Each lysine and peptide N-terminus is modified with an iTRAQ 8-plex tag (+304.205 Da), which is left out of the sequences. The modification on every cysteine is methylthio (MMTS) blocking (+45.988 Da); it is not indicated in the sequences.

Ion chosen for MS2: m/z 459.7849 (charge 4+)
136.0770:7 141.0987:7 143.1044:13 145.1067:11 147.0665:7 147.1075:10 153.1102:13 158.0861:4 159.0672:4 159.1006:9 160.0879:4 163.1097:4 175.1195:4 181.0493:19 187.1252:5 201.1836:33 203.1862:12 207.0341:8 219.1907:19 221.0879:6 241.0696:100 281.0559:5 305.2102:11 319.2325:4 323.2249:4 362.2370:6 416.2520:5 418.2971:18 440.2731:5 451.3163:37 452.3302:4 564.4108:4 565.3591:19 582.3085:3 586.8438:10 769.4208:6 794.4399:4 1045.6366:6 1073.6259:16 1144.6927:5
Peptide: GVVDRLEVVNK (almost certain, 99%)
Modified residues: only the fixed ones; Chemical formula: C67[13C]14H142N22[15N]2O23; Error: +0.8 ppm; Intensity explained: 23%; Backbone bonds with an ion: 6 of 10; Source protein: Mitochondrial inner membrane m-AAA protease component AFG3L2 (AFG3L2, Q9Y4W6); Location: 183-193; Taxon: Homo sapiens
Ions assigned:
136.0770 7 ?
141.0987 7 ?
143.1044 13 ?
145.1067 11 ?
147.0665 7 ?
147.1075 10 ?
153.1102 13 ?
158.0861 4 ?
159.0672 4 ?
159.1006 9 ?
160.0879 4 ?
163.1097 4 ?
175.1195 4 ?
181.0493 19 ?
187.1252 5 ?
201.1836 33 ?
203.1862 12 ?
207.0341 8 ?
219.1907 19 ?
221.0879 6 ?
241.0696 100 ?
281.0559 5 ?
305.2102 11 intact tag
319.2325 4 ?
323.2249 4 ?
362.2370 6 b1
416.2520 5 b5++
418.2971 18 ?
440.2731 5 ?
451.3163 37 y1
452.3302 4 ?
564.4108 4 ?
565.3591 19 y2
582.3085 3 ?
586.8438 10 b8++
769.4208 6 ?
794.4399 4 ?
1045.6366 6 ?
1073.6259 16 b7
1144.6927 5 y7-NH3

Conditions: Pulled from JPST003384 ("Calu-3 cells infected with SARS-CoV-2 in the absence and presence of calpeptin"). This sample is of Homo sapiens origin. Sample details: strain: Calu-3; material: cells. Proteins were proteolysed with trypsin. Note that the instrument was TripleTOF 5600.